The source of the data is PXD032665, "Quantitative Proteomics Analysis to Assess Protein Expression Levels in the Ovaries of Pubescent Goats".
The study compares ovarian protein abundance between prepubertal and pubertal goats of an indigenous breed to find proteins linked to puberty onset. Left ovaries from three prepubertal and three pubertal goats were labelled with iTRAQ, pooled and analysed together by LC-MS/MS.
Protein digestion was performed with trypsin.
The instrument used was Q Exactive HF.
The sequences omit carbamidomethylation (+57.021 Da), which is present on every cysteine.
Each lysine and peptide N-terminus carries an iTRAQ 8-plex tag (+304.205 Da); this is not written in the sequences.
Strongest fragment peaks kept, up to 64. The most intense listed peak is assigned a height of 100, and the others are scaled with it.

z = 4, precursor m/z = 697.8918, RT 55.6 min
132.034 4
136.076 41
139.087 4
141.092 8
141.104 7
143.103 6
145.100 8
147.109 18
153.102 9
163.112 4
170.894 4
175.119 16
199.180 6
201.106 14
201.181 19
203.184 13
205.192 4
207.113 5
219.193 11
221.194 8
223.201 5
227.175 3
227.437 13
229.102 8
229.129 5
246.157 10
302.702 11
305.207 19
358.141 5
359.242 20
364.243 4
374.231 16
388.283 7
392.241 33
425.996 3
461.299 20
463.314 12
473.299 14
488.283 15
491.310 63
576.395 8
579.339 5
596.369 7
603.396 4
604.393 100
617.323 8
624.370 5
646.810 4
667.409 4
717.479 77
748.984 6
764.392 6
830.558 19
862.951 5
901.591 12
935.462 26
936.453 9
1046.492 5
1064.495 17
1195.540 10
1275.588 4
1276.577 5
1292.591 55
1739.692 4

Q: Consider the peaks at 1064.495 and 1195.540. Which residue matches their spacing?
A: The observed gap, 131.045, agrees with the residue mass of methionine (M), 131.040.

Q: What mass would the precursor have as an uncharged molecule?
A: In daltons, 2787.538, from (m/z − 1.00728) × 4.

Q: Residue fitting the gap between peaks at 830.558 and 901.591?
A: The observed gap, 71.033, agrees with the residue mass of alanine (A), 71.037.

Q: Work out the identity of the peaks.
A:
ion	m/z
y1	175.119
y2	246.157
y3	359.242
y4	488.283
y5	617.323
y6	764.392
y8	935.462
y9	1064.495
y10	1195.540
y11	1292.591
y11^2	646.810
y12^2	862.951
b1	392.241
b2	491.310
b3	604.393
b4	717.479
b5	830.558
b6	901.591
b8^2	748.984
y2-17	229.129
y9-18	1046.492
y11-17	1275.588
b2-18	473.299
a1	364.243
a2	463.314
a3	576.395
int. LL-28	199.180
int. LL	227.175
int. PME	358.141
int. YK	596.369
int. AYK	667.409
Imm-Y	136.076

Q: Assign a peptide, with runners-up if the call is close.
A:
* SVLLLAYKPMEGNFEEIAR: firm, 99%

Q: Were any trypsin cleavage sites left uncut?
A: Missed cleavages: none.